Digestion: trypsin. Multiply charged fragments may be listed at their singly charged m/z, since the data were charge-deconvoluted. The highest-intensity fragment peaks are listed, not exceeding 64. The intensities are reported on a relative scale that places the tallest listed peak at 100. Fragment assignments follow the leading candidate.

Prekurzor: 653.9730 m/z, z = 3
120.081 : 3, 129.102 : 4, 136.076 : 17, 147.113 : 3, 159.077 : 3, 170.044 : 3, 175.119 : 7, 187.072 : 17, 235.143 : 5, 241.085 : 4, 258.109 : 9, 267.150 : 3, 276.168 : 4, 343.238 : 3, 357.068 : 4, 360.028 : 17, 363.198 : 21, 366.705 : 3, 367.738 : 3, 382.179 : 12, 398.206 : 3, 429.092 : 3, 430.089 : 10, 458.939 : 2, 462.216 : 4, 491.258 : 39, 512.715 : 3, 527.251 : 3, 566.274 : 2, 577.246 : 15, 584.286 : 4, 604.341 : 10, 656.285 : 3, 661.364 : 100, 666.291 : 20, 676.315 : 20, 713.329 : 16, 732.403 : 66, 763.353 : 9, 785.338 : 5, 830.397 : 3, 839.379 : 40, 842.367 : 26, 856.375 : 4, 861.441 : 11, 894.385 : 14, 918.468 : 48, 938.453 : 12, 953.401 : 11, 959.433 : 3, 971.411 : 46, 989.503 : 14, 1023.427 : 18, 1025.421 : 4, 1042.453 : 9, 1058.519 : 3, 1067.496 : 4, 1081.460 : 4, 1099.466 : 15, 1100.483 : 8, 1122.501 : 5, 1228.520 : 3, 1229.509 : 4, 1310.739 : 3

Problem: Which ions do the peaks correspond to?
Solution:
y1 +R	175.119
y2 +T	276.168
y3 +S	363.198
y4 +Q	491.258
y5 +L	604.341
y6 +G	661.364
y7 +A	732.403
y7^2+	366.705
y8 +E	861.441
y9 +G	918.468
y10 +A	989.503
b6	584.286
b7 +E	713.329
b8 +E	842.367
b9 +E	971.411
b10 +A	1042.453
b11 +G	1099.466
b12 +E	1228.520
b6-H2O	566.274
b9-H2O	953.401
b11-H2O	1081.460
internal-GT	159.077
internal-GE	187.072
internal-EAG	258.109
internal-PGTAA	398.206
internal-PGTAAE	527.251

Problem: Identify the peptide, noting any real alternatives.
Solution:
- WPGTAAEEEAGEAGLQSTR (very strong, 98%)

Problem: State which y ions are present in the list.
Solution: y1, y2, y3, y4, y5, y6, y7, y8, y9 and y10.

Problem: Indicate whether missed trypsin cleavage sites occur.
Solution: No.

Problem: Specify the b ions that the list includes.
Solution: b6, b7, b8, b9, b10, b11 and b12.